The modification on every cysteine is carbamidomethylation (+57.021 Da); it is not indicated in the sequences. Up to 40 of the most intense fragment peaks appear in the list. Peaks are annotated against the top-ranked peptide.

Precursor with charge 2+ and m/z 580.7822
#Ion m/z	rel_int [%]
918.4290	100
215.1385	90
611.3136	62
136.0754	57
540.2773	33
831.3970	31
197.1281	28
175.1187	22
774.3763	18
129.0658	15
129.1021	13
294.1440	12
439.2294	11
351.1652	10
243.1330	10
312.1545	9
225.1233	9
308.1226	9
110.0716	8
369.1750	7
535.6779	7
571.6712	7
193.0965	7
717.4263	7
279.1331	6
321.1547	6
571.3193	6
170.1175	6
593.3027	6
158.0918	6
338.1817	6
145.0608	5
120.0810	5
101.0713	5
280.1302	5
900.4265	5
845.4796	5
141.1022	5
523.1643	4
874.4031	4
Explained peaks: y1 175.1187, y2 338.1817, y3 439.2294, y4 540.2773, y5 611.3136, y6 774.3763, y7 831.3970, y8 918.4290, b2 243.1330, y1-NH3 158.0918, y2-NH3 321.1547, y5-H2O 593.3027, y8-H2O 900.4265, b2-H2O 225.1233, b3-H2O 312.1545, b4-H2O 369.1750, a2 215.1385, internal-SG 145.0608, internal-SGY 308.1226, Imm-Y 136.0754
Candidate peptides:
* EISGYATTYR, probability 0.99
PTMs: none | Precursor mass error: -1.0 ppm | Explained intensity: 75% | Bond coverage: 8 of 9 | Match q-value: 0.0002 | Organism: Mus musculus | Stretches of unproven order: E1-I2

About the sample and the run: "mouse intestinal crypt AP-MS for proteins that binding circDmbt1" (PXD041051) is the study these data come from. The specimen is from Mus musculus. Biotin-coupled circDmbt1 or control RNA probe bound to avidin magnetic beads, incubated with intestinal crypt protein extract; bound proteins eluted, silver stained and analysed by LC-MS/MS on a Q Exactive. Sample details: material: intestinal crypt protein extract; treatment: circDmbt1 RNA probe pull-down; extract: biotin RNA probe pull-down eluate. Digested with trypsin. Spectra were acquired by HCD fragmentation; the instrument was Q Exactive.